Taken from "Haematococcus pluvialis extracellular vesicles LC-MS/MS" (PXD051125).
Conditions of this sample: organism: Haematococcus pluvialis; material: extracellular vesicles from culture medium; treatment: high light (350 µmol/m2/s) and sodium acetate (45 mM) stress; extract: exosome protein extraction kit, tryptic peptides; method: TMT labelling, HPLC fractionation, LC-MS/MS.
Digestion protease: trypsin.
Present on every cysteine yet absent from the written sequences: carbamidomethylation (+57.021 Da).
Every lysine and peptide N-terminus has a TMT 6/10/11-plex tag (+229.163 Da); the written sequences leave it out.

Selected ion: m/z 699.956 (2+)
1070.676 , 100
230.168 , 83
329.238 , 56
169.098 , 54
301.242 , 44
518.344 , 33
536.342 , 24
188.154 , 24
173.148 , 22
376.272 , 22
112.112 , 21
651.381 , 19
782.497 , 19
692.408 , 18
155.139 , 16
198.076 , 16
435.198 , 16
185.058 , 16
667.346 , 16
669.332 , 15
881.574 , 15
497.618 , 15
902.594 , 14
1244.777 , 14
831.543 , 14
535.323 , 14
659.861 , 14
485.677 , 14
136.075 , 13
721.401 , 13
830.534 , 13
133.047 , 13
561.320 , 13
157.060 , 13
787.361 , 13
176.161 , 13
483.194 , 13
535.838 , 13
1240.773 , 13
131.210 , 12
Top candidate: VPAATLVAAK
Confidence: 0.99
Other contenders: none found
Modified residues: only the fixed ones; Monoisotopic mass: 1397.9012 Da; Matched intensity: 46%; Precursor neutral mass: 1397.897 Da; Order not fixed by the main ion series: P2-A3, T5-L6
Peak labels:
m/z 230.168: tag ion
m/z 301.242: a1
m/z 329.238: b1
m/z 376.272: y1
m/z 518.344: y3
m/z 535.838: y9²⁺
m/z 782.497: b6
m/z 831.543: y6
m/z 881.574: b7
m/z 902.594: y7
m/z 1070.676: y9